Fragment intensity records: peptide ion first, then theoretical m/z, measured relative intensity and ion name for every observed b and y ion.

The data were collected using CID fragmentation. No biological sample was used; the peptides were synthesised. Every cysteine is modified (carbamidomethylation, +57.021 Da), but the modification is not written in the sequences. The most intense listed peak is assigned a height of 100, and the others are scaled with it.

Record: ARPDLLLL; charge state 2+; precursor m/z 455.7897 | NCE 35
390.242, 100 <b7^2+>
666.393, 57 <b6>
779.477, 34 <b7>
245.186, 30 <y2>
683.434, 5 <y6>
333.700, 4 <b6^2+>
553.309, 4 <b5>
132.102, 3 <y1>
228.146, 3 <b2>
358.270, 3 <y3>
325.198, 1 <b3>

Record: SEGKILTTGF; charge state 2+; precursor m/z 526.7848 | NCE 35
836.488, 100 <y8>
628.366, 79 <b6>
425.203, 57 <y4>
729.414, 30 <b7>
830.462, 30 <b8>
217.082, 29 <b2>
887.483, 26 <b9>
223.108, 21 <y2>
324.155, 18 <y3>
515.282, 13 <b5>
651.371, 13 <y6>
166.086, 12 <y1>
538.287, 12 <y5>
402.198, 10 <b4>
444.245, 8 <b9^2+>
779.466, 4 <y7>
274.103, 2 <b3>
415.735, 1 <b8^2+>
483.269, 1 <y9^2+>

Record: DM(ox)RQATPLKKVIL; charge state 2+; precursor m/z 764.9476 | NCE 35
699.400, 100 <b12^2+>
642.858, 88 <b11^2+>
707.434, 68 <y12^2+>
633.916, 55 <y11^2+>
593.324, 40 <b10^2+>
719.314, 25 <b6>
929.451, 19 <b8>
1057.546, 18 <b9>
472.349, 12 <y4>
810.581, 8 <y7>
600.444, 7 <y5>
618.266, 5 <b5>
547.229, 3 <b4>
529.277, 2 <b9^2+>
911.629, 2 <y8>
1185.641, 2 <b10>
408.687, 1 <b7^2+>
419.171, 1 <b3>

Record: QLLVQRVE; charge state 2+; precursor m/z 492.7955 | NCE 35
531.289, 100 <y4>
630.357, 39 <y5>
403.230, 36 <y3>
743.441, 30 <y6>
419.269, 21 <b7^2+>
837.531, 15 <b7>
355.234, 12 <b3>
372.224, 12 <y6^2+>
242.150, 9 <b2>
454.302, 9 <b4>
148.060, 6 <y1>
247.129, 6 <y2>
315.682, 6 <y5^2+>

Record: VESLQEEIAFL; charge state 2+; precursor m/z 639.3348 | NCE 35
999.499, 100 <b9>
928.462, 31 <b8>
279.170, 23 <y2>
1146.568, 23 <b10>
429.234, 19 <b4>
463.292, 19 <y4>
557.293, 19 <b5>
592.334, 19 <y5>
721.377, 19 <y6>
849.435, 19 <y7>
686.336, 15 <b6>
815.378, 15 <b7>
350.207, 12 <y3>

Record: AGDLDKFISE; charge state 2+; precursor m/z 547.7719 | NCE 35
860.451, 100 <b8>
235.092, 40 <y2>
738.367, 27 <y6>
947.483, 26 <b9>
474.245, 11 <b9^2+>
747.367, 9 <b7>
623.340, 8 <y5>
244.093, 7 <b3>
472.204, 7 <b5>
357.177, 6 <b4>
851.451, 6 <y7>
495.245, 5 <y4>
600.299, 4 <b6>
348.177, 3 <y3>
483.743, 3 <y8^2+>
966.478, 3 <y8>
430.729, 2 <b8^2+>
512.253, 2 <y9^2+>

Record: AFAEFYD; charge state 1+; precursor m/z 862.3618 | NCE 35
729.324, 100 <b6>
566.261, 38 <b5>
419.193, 9 <b4>
644.256, 9 <y5>
444.177, 5 <y3>
573.219, 5 <y4>
290.150, 1 <b3>
297.108, 1 <y2>

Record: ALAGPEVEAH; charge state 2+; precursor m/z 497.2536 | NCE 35
809.379, 100 <y8>
405.193, 96 <y8^2+>
738.342, 56 <y7>
681.320, 51 <y6>
185.128, 36 <b2>
341.164, 22 <y6^2+>
313.187, 18 <b4>
256.166, 15 <b3>
461.735, 12 <y9^2+>
356.156, 6 <y3>
369.674, 5 <y7^2+>
410.240, 4 <b5>
638.351, 4 <b7>
767.393, 4 <b8>
838.430, 4 <b9>
227.114, 3 <y2>
455.225, 3 <y4>

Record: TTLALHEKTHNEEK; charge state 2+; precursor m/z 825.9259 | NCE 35
752.873, 100 <b13^2+>
1151.544, 82 <y9>
1014.485, 50 <y8>
757.348, 47 <y6>
766.409, 47 <b7>
885.442, 47 <y7>
688.352, 31 <b12^2+>
637.367, 27 <b6>
656.300, 27 <y5>
724.878, 26 <y12^2+>
894.504, 26 <b8>
668.336, 24 <y11^2+>
1132.611, 21 <b10>
387.224, 19 <b4>
519.241, 19 <y4>
632.818, 19 <y10^2+>
1375.696, 19 <b12>
1246.654, 18 <b11>
1264.628, 18 <y10>
576.276, 15 <y9^2+>
995.552, 10 <b9>
623.831, 8 <b11^2+>
1335.665, 8 <y11>
276.155, 6 <y2>
775.402, 6 <y13^2+>
316.187, 5 <b3>
500.308, 5 <b5>
405.198, 3 <y3>
1504.739, 3 <b13>

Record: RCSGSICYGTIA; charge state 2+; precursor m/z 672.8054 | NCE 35
628.282, 100 <b11^2+>
571.740, 35 <b10^2+>
1142.472, 15 <b10>
661.309, 12 <b6>
361.208, 8 <y4>
492.705, 7 <b8^2+>
684.302, 7 <y6>
821.339, 7 <b7>
984.403, 5 <b8>
524.271, 3 <y5>
548.225, 3 <b5>
797.386, 3 <y7>
884.418, 3 <y8>
1041.424, 3 <b9>
411.173, 2 <b7^2+>
461.193, 2 <b4>
521.216, 2 <b9^2+>

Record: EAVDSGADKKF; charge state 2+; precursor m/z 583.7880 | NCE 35
422.276, 100 <y3>
752.394, 86 <y7>
483.748, 47 <y9^2+>
745.300, 46 <b8>
501.249, 45 <b10^2+>
376.701, 32 <y7^2+>
294.181, 31 <y2>
519.267, 29 <y10^2+>
665.362, 27 <y6>
867.421, 25 <y8>
415.182, 20 <b4>
537.303, 15 <y4>
201.087, 13 <b2>
437.201, 12 <b9^2+>
966.489, 11 <y9>
434.214, 10 <y8^2+>
873.395, 9 <b9>
1001.490, 9 <b10>
630.273, 8 <b7>
166.086, 4 <y1>
300.155, 4 <b3>
304.674, 4 <y5^2+>
608.340, 4 <y5>
502.214, 2 <b5>